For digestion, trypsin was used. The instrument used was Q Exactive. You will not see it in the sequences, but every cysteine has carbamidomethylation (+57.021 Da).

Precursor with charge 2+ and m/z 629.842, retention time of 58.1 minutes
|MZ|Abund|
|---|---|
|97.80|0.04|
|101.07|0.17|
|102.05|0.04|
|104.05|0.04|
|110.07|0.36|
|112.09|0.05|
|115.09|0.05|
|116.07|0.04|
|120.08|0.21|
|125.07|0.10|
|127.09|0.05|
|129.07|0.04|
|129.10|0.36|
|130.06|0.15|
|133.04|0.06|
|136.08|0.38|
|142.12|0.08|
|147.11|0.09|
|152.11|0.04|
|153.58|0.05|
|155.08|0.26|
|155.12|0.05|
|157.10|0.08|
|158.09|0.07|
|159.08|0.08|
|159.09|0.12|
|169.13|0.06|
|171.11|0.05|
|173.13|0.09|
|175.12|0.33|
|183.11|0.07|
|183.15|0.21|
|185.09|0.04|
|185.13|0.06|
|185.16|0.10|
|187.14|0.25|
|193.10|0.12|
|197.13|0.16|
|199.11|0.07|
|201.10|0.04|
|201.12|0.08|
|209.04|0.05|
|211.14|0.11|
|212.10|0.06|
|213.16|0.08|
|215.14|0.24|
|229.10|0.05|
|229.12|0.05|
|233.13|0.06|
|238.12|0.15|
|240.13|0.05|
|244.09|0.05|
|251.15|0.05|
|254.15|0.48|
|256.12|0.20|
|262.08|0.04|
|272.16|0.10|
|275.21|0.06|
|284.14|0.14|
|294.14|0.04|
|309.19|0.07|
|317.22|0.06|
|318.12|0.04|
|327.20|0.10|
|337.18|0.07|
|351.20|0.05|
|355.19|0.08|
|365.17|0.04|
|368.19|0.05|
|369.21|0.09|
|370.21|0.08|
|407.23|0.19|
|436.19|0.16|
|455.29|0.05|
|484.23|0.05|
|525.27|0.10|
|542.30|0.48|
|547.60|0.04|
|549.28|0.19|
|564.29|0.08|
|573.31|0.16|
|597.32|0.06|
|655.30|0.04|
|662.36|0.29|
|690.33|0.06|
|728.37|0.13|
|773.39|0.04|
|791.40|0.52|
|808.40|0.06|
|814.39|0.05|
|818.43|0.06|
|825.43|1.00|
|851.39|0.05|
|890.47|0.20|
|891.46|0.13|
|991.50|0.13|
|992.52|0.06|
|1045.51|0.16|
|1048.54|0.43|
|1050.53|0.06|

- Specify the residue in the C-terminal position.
  R = arginine.

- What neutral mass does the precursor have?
  1257.669 Da, obtained as 2 × (m/z − 1.00728).

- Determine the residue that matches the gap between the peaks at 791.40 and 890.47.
  Gap of 99.07 observed, consistent with residue mass 99.07 for valine (V).

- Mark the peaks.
  175.12 y1 +R | 436.19 y3 +TC | 549.28 y4 +L | 662.36 y5 +I | 791.40 y6 +E | 890.47 y7 +V | 1048.54 y9 +GT | 573.31 y10++ +P | 211.14 b2 +LP | 369.21 b4 +GT | 597.32 b6 +VE | 158.09 y1-NH3 | 318.12 y2-NH3 | 773.39 y6-H2O | 564.29 y10-H2O++ | 351.20 b4-H2O | 183.15 a2 | 355.19 int. PGTV | 484.23 int. PGTVE | 102.05 E immonium | 112.09 R-NH3 immonium | 133.04 C(cam) immonium

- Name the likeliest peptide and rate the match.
  1. LPGTVEILTCR, confident, 99%

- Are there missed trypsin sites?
  No site was missed.

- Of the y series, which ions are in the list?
  y1, y3, y4, y5, y6, y7, y9 and y10.

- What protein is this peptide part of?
  Methylthioribose-1-phosphate isomerase (mtnA, A0A0K2GCA0), residues 20 to 30.

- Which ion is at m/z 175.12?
  The identity of the m/z 175.12 peak is y1: the last residue (R), charge 1+.